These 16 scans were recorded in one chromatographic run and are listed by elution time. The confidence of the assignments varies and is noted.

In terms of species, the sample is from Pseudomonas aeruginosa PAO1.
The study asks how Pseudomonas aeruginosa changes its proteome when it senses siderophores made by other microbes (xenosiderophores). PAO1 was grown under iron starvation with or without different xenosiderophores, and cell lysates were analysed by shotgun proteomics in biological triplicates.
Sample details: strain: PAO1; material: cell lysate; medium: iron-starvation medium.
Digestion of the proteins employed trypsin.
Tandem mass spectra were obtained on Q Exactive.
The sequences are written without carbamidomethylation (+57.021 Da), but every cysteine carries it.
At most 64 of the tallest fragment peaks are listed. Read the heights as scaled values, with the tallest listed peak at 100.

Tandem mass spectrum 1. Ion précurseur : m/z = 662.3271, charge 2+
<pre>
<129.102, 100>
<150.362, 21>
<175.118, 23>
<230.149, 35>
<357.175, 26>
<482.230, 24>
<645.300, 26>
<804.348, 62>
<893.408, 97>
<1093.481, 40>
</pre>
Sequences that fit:
  TKAEPQADGSYR at M+1: 0.85
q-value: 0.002
From protein: 3-methylmercaptopropionyl-CoA dehydrogenase (PA4199, Q9HWI2)
Protein positions: 180-191
Observed mass: 1322.640 Da (M+1 peak)
Assignments: 175.118: y1 | 230.149: b2 | 482.230: y4 | 893.408: y8 | 1093.481: y10

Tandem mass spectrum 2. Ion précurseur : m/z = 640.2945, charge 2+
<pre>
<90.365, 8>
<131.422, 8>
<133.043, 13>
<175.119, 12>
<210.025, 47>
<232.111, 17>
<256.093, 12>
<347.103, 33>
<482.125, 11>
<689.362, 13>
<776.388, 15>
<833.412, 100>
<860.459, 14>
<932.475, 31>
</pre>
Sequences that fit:
  ADCVGSGSEAVAR at M+1: 0.90
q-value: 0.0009
From protein: Sensory/regulatory protein RpfC (PA4112, Q9HWR8)
Protein positions: 1035-1047
Observed mass: 1278.574 Da (M+1 peak)
Assignments: 133.043: immonium C(cam) | 175.119: y1 | 347.103: b3 | 689.362: y7 | 776.388: y8 | 833.412: y9 | 932.475: y10

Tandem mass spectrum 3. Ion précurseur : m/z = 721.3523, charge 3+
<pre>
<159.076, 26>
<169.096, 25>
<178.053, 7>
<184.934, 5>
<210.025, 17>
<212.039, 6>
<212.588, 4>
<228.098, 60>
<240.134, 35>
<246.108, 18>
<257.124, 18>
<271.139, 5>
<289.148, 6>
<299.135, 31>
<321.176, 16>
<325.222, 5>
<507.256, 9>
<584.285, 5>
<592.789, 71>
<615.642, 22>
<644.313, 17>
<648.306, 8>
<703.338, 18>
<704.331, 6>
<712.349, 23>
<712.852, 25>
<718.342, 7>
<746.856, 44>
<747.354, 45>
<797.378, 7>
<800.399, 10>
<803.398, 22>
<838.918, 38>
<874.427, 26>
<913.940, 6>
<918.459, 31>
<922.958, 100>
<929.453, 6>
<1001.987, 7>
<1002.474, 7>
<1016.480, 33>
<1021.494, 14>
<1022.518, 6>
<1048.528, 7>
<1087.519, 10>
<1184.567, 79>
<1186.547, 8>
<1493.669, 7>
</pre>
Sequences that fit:
  SASAPAALGGSQDSGNRETGTVK at M+1: 0.90
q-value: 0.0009
Observed mass: 2161.035 Da (M+1 peak)
Assignments: 159.076: b2 | 228.098: b3-H2O | 240.134: internal APA | 246.108: b3 | 299.135: b4-H2O | 718.342: y14++ | 746.856: y15++ | 747.354: y15++ isotope | 803.398: y16++ | 838.918: y17++ | 874.427: y18++ | 913.940: y19-H2O++ | 922.958: y19++ | 1001.987: y21++ | 1048.528: y10

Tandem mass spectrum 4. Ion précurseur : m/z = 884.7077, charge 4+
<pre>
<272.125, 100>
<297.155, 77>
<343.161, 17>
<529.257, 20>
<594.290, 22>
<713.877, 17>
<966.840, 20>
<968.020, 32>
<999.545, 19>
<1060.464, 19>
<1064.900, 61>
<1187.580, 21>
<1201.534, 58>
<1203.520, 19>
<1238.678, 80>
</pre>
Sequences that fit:
  AEAAPAQPEAPKAEAPAPAPSESKPAAPAAASVQDIK at M+1: 0.60
Observed mass: 3534.802 Da (M+1 peak)
Assignments: 272.125: b3 | 297.155: internal PAQ | 343.161: b4 | 594.290: internal PAQPEA | 968.020: y20++ | 999.545: y10 | 1064.900: y33+++ | 1238.678: y13

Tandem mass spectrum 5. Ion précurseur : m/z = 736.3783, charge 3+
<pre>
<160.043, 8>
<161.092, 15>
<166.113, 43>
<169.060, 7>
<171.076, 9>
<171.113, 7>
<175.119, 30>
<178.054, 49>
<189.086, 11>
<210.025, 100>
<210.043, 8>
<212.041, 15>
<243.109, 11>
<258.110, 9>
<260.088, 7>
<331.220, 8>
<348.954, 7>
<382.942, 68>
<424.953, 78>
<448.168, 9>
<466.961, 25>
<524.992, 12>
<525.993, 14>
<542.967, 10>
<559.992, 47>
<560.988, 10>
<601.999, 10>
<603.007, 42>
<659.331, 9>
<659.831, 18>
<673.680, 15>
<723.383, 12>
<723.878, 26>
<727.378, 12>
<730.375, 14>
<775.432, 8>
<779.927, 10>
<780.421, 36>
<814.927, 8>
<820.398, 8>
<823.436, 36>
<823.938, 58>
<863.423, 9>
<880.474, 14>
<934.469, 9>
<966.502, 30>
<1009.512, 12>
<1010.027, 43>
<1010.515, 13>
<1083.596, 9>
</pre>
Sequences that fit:
  TSSGDLSLKCPTEVAITDRR at M+1: 0.90
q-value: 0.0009
From protein: Uricase PuuD (PA2366, Q9I1B3)
Protein positions: 319-338
Observed mass: 2206.113 Da (M+1 peak)
Assignments: 161.092: a2 | 166.113: y2++ | 171.076: b2-H2O | 175.119: y1 | 189.086: b2 | 258.110: b3-H2O | 260.088: internal SGD | 331.220: y2 | 448.168: b5 | 659.331: y11++ | 659.831: y11++ isotope | 723.383: y12++ | 730.375: parent-NH3+++ | 779.927: y13++ | 780.421: y13++ isotope | 814.927: y14-NH3++ | 823.436: y14++ | 823.938: y14++ isotope | 1009.512: y18++

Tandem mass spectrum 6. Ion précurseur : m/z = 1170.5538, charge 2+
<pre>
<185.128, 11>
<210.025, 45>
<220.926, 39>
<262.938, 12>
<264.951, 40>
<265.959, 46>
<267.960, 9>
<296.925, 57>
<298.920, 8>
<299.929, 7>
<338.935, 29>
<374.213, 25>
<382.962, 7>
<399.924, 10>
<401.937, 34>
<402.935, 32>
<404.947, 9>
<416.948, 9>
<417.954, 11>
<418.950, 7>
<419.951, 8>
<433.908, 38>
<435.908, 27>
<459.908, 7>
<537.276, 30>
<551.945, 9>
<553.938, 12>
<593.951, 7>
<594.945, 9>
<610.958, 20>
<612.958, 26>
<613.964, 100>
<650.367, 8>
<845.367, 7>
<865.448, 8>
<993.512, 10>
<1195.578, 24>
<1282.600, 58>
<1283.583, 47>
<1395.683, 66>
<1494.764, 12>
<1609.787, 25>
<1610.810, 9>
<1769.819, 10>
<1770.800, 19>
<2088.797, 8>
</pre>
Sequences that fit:
  ALEAGQCDVLSSDQSQLYAQR at M+1: 0.99
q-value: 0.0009
From protein: Probable amino acid-binding protein (PA3858, Q9HXE8)
Protein positions: 186-206
Observed mass: 2339.093 Da (M+1 peak)
Assignments: 185.128: b2 | 374.213: y3 | 537.276: y4 | 650.367: y5 | 865.448: y7 | 993.512: y8 | 1195.578: y10 | 1282.600: y11 | 1395.683: y12 | 1494.764: y13 | 1609.787: y14 | 1769.819: y15

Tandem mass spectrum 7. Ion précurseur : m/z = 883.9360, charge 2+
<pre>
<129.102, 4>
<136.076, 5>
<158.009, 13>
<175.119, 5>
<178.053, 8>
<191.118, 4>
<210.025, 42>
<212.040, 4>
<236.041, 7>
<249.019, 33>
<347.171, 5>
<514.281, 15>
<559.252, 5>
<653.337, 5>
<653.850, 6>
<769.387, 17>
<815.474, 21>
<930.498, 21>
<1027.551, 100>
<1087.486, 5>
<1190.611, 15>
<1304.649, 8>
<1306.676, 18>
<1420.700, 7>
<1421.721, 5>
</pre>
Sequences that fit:
  AFQTEYPN(deam)GQASALIR: 0.90
Mass error: -3.4 ppm
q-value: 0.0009
From protein: ABC-type transport auxiliary lipoprotein component domain-containing protein (PA3214, Q9HZ26)
Protein positions: 135-150
Observed mass: 1765.857 Da
Assignments: 136.076: immonium Y | 175.119: y1 | 191.118: a2 | 347.171: b3 | 514.281: y10++ | 559.252: b5-H2O | 815.474: y8 | 930.498: y9 | 1027.551: y10 | 1190.611: y11 | 1420.700: y13

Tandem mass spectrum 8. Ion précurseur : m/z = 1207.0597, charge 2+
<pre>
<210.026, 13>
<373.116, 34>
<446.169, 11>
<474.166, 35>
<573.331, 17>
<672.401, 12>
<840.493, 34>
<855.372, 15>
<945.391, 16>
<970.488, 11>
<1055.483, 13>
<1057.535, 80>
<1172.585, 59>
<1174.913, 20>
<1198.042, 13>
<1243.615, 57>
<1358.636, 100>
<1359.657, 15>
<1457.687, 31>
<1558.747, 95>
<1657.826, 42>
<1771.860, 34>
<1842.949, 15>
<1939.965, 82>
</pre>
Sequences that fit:
  CPDTPANVTVDAN(deam)GCPAVAEVVR: 0.99
Mass error: -0.0 ppm
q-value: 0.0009
From protein: Outer membrane porin F (oprF, P13794)
Protein positions: 215-237
Observed mass: 2412.105 Da
Assignments: 373.116: b3 | 446.169: a4 | 474.166: b4 | 573.331: y5 | 672.401: y6 | 840.493: y8 | 855.372: b8 | 970.488: y19++ | 1055.483: b10 | 1057.535: y10 | 1172.585: y11 | 1198.042: parent-H2O++ | 1243.615: y12 | 1358.636: y13 | 1457.687: y14 | 1558.747: y15 | 1657.826: y16 | 1771.860: y17 | 1939.965: y19

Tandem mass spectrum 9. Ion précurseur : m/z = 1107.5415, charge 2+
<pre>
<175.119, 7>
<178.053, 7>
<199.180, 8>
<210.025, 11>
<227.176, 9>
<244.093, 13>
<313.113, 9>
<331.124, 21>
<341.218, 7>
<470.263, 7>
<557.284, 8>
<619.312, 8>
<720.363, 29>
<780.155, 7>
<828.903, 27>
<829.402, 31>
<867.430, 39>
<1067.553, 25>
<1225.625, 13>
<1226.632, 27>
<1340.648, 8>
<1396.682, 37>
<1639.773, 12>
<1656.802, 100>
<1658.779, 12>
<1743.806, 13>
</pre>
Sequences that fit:
  LINESPYGNGTSIFTSSGAAAR at M+1: 0.98
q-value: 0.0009
From protein: Methylmalonate-semialdehyde dehydrogenase [acylating] (mmsA, P28810)
Protein positions: 402-423
Observed mass: 2213.068 Da (M+1 peak)
Assignments: 175.119: y1 | 199.180: a2 | 227.176: b2 | 244.093: internal NE | 313.113: internal NES-H2O | 331.124: internal NES | 341.218: b3 | 470.263: b4 | 619.312: y7 | 720.363: y8 | 828.903: y17++ | 829.402: y17++ isotope | 867.430: y9 | 1067.553: y11 | 1225.625: y13 | 1226.632: y13 isotope | 1396.682: y15 | 1639.773: y17-NH3 | 1656.802: y17

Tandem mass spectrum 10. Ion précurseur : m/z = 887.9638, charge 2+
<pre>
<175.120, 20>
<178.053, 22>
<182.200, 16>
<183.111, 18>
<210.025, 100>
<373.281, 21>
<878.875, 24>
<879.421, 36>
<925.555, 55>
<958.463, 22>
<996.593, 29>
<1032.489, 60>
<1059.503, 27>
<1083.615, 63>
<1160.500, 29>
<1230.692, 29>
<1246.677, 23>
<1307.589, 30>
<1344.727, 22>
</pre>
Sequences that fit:
  GGDSLNFSAGGPGNAVLIK at M+1: 0.90
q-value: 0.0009
From protein: Putative 3-methyladenine DNA glycosylase (PA4010, Q9HX17)
Protein positions: 91-109
Observed mass: 1773.913 Da (M+1 peak)
Assignments: 373.281: y3 | 925.555: y10 | 996.593: y11 | 1083.615: y12 | 1230.692: y13 | 1344.727: y14

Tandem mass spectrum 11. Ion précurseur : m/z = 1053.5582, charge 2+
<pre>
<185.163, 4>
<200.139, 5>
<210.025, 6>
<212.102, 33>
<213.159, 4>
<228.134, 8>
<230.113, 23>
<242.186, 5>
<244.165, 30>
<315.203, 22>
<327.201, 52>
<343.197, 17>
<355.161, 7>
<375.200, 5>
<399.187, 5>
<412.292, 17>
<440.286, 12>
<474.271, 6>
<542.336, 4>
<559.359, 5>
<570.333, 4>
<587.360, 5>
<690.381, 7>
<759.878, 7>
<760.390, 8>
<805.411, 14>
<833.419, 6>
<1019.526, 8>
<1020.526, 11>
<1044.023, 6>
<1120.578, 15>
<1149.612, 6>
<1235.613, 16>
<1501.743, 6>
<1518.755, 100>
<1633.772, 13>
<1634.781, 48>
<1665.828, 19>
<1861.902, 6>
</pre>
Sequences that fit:
  VLNIFPSVDTPTCATSVRK at M+1: 0.90
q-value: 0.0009
From protein: Thiol peroxidase (tpx, P57668)
Protein positions: 48-66
Observed mass: 2105.102 Da (M+1 peak)
Assignments: 185.163: a2 | 200.139: internal LN-CO | 213.159: b2 | 228.134: internal LN | 327.201: b3 | 375.200: internal NIF | 399.187: internal PSVD | 412.292: a4 | 440.286: b4 | 559.359: a5 | 570.333: b5-NH3 | 587.360: b5 | 759.878: y14++ | 833.419: y15++ | 1019.526: y9 | 1020.526: y9 isotope | 1120.578: y10 | 1235.613: y11 | 1501.743: y14-NH3 | 1518.755: y14 | 1665.828: y15

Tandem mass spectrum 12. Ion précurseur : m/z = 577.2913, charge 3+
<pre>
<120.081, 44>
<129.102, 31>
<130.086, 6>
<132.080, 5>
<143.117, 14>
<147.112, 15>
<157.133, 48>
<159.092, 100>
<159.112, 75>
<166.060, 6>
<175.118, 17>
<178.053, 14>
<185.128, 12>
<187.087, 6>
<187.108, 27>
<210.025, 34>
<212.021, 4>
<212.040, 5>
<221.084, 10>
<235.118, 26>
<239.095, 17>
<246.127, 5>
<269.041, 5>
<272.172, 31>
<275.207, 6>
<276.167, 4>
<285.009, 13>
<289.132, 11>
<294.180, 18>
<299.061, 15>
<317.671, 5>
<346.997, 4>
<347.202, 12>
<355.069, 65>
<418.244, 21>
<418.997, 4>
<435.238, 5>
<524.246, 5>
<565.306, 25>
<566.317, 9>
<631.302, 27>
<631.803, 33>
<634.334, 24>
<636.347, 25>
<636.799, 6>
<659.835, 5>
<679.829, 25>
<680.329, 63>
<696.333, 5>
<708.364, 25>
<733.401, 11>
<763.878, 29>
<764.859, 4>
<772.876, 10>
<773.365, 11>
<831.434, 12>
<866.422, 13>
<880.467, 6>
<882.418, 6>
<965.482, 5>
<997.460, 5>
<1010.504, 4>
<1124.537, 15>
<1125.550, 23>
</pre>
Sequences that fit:
  ALWPHDEFVAQCKK at M+1: 0.99
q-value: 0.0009
From protein: Ornithine carbamoyltransferase, catabolic (arcB, P08308)
Protein positions: 191-204
Observed mass: 1728.852 Da (M+1 peak)
Assignments: 120.081: immonium F | 129.102: y1-H2O | 130.086: y1-NH3 | 147.112: y1 | 157.133: a2 | 159.092: immonium W | 185.128: b2 | 275.207: y2 | 317.671: y5++ | 435.238: y3 | 631.302: y10++ | 631.803: y10++ isotope | 634.334: y5 | 679.829: y11++ | 680.329: y11++ isotope | 733.401: y6 | 772.876: y12++ | 880.467: y7 | 1124.537: y9 | 1125.550: y9 isotope

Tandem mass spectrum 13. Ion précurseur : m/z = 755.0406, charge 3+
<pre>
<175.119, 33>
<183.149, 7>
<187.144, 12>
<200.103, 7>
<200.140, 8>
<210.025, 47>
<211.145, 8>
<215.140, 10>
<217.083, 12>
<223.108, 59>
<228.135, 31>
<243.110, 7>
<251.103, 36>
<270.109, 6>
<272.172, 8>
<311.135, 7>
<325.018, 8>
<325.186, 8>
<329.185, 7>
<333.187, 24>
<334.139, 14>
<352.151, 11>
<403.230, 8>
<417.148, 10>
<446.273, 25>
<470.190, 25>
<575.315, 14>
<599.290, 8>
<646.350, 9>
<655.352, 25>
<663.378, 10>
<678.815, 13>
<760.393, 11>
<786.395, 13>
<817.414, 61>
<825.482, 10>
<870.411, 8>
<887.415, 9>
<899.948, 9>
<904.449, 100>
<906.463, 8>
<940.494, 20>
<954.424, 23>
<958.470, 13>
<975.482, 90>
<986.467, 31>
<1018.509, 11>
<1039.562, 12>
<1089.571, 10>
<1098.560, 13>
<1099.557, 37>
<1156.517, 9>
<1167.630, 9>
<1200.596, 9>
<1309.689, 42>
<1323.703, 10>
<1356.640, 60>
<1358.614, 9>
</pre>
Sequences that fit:
  EAADTINTAASEIASGNAELSAR at M+1: 0.90
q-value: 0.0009
From protein: Methyl-accepting chemotaxis protein McpB (mcpB, Q9I6V6)
Protein positions: 389-411
Observed mass: 2262.100 Da (M+1 peak)
Assignments: 175.119: y1 | 243.110: internal GNA | 333.187: y3 | 446.273: y4 | 470.190: b5-H2O | 575.315: y5 | 646.350: y6 | 760.393: y7 | 817.414: y8 | 887.415: b9 | 904.449: y9 | 975.482: y10 | 1156.517: b12-H2O | 1200.596: y12-NH3

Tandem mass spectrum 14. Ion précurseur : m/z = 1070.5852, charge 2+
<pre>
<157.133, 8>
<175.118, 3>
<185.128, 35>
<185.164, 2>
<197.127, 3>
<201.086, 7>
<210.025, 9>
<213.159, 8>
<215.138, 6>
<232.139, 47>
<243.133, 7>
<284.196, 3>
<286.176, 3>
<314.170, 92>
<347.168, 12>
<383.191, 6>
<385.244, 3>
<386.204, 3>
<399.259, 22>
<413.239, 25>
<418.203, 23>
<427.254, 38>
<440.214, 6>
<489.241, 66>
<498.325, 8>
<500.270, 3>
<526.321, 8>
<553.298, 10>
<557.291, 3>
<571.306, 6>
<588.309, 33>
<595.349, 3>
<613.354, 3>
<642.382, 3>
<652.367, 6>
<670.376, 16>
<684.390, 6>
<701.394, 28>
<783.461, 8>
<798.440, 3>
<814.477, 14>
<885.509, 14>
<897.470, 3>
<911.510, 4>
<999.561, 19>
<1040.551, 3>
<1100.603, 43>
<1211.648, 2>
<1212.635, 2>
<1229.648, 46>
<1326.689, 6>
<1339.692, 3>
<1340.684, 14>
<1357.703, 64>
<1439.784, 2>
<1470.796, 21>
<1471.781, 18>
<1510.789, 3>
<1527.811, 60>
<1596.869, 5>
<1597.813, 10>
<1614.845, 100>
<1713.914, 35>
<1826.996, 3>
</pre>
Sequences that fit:
  LAEIVSGLQETNALLVAAN(deam)GR: 0.99
Mass error: +1.1 ppm
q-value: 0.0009
From protein: Glycine zipper domain-containing protein (PA0070, Q9I762)
Protein positions: 179-199
Observed mass: 2139.156 Da
Assignments: 157.133: a2 | 175.118: y1 | 185.128: b2 | 185.164: internal IV-CO | 201.086: internal AE | 213.159: internal IV | 215.138: internal EI-CO | 232.139: y2 | 243.133: internal EI | 284.196: internal LVA | 286.176: a3 | 314.170: b3 | 347.168: y3 | 386.204: internal SGLQ | 399.259: a4 | 413.239: internal AEIV | 418.203: y4 | 427.254: b4 | 489.241: y5 | 498.325: a5 | 526.321: b5 | 588.309: y6 | 595.349: b6-H2O | 613.354: b6 | 642.382: a7 | 652.367: b7-H2O | 670.376: b7 | 701.394: y7 | 783.461: b8 | 814.477: y8 | 885.509: y9 | 911.510: b9 | 999.561: y10 | 1040.551: b10 | 1100.603: y11 | 1211.648: y12-H2O | 1229.648: y12 | 1326.689: b13 | 1339.692: y13-H2O | 1340.684: y13-NH3 | 1357.703: y13 | 1439.784: b14 | 1470.796: y14 | 1510.789: y15-NH3 | 1527.811: y15 | 1597.813: y16-NH3 | 1614.845: y16 | 1713.914: y17 | 1826.996: y18

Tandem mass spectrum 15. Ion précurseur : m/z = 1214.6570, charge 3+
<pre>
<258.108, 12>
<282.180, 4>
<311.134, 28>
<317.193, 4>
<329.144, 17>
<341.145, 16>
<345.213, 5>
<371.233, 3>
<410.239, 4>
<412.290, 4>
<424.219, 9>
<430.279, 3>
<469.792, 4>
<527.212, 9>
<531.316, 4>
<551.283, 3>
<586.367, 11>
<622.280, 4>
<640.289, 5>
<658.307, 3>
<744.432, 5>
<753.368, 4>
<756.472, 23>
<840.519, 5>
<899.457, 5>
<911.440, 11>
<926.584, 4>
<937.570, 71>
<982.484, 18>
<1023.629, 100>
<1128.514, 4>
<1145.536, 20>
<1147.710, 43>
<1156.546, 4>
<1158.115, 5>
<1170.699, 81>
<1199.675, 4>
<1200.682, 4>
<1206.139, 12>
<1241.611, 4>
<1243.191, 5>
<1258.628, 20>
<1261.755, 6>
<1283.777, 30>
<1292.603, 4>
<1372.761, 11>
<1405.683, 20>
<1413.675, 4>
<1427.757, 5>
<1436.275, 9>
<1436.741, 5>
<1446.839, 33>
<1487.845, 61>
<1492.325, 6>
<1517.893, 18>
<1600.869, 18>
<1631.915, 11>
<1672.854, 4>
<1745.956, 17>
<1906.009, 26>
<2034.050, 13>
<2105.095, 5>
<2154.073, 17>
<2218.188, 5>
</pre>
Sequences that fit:
  EQALSELQEQSGLGEALKELPENPLPPVISVTPK at M+1: 0.90
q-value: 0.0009
From protein: Cell division protein FtsX (ftsX, Q9I6B9)
Protein positions: 131-164
Observed mass: 3640.949 Da (M+1 peak)
Assignments: 258.108: b2 | 311.134: b3-H2O | 329.144: b3 | 341.145: internal PEN | 345.213: y3 | 424.219: b4-H2O | 531.316: y5 | 551.283: internal PENPL | 640.289: b6-H2O | 658.307: b6 | 744.432: y14++ | 753.368: b7-H2O | 840.519: y8 | 899.457: b8 | 937.570: y9 | 1147.710: y11 | 1156.546: b10 | 1199.675: y23++ | 1243.191: y24++ | 1261.755: y12 | 1372.761: y13-H2O | 1413.675: b13 | 1487.845: y14 | 1492.325: y28++ | 2154.073: b20

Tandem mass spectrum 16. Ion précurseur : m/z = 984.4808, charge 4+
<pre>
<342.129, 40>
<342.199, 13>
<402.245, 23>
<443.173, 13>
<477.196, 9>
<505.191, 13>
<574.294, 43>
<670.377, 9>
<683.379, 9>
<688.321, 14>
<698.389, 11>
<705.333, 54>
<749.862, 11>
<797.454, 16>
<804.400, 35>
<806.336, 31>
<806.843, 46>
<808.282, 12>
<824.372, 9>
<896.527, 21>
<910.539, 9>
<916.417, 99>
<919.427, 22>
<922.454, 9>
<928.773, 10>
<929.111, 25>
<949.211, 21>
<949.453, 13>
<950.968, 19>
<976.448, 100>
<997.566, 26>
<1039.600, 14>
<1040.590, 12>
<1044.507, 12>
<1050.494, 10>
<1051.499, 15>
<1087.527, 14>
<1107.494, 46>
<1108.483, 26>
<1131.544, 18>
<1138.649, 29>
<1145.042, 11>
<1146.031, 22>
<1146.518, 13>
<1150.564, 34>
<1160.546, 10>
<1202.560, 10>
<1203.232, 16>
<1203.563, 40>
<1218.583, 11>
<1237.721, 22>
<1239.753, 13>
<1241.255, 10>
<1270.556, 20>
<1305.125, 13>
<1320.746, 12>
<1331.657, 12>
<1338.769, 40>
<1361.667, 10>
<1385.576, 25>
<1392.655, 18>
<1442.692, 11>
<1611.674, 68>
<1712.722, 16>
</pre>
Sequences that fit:
  AAALGACGIHEVPGGHFDCLGEALAQSLSKPMPEEASR at M+1: 0.90
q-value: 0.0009
From protein: Pyochelin synthetase PchF (pchF, Q9HWG4)
Protein positions: 1772-1809
Observed mass: 3933.894 Da (M+1 peak)
Assignments: 688.321: y6 | 749.862: b16++ | 916.417: y8 | 922.454: b10 | 928.773: y26+++ | 929.111: y26+++ isotope | 950.968: y18++ | 1044.507: y9 | 1050.494: y29+++ | 1051.499: b11 | 1087.527: y20++ | 1131.544: y10 | 1145.042: y21++ | 1150.564: b12 | 1160.546: y32+++ | 1202.560: b24++ | 1203.232: y34+++ | 1203.563: y34+++ isotope | 1218.583: y22++ | 1331.657: y12 | 1361.667: b15 | 1392.655: y26++ | 1442.692: y13-NH3